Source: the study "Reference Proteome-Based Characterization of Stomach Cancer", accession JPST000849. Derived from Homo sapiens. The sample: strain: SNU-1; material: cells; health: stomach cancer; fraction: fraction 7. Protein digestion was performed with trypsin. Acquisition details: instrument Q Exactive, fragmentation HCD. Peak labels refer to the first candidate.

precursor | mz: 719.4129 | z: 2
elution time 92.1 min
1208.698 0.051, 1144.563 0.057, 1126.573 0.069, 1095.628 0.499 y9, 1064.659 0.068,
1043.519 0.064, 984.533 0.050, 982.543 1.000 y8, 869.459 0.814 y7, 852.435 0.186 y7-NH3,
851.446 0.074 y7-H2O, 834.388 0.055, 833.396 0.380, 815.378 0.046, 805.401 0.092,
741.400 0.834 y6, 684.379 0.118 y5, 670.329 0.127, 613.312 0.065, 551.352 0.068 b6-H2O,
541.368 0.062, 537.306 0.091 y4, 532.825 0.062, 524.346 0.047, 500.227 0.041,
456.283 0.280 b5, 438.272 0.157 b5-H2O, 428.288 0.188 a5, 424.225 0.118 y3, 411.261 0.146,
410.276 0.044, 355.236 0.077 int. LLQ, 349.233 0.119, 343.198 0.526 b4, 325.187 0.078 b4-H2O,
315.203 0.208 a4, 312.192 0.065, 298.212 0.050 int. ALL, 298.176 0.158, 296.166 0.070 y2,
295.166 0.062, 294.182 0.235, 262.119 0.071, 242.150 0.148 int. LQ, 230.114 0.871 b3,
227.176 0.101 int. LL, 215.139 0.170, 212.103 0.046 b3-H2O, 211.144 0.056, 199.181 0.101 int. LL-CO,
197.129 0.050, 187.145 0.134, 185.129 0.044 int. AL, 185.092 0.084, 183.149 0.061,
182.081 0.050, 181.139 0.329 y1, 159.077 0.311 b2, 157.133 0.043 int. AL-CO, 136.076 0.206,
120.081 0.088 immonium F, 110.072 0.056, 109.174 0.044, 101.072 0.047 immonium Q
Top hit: TGALLLQGFIQDR(+6.02)
Estimated probability: 99%
Lower-ranked matches: -
Precursor mass error: +2.1 ppm
Intensity explained: 71%
Backbone bonds with an ion: 11 of 12
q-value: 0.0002
Organism: Homo sapiens
Precursor neutral mass: 1436.811 Da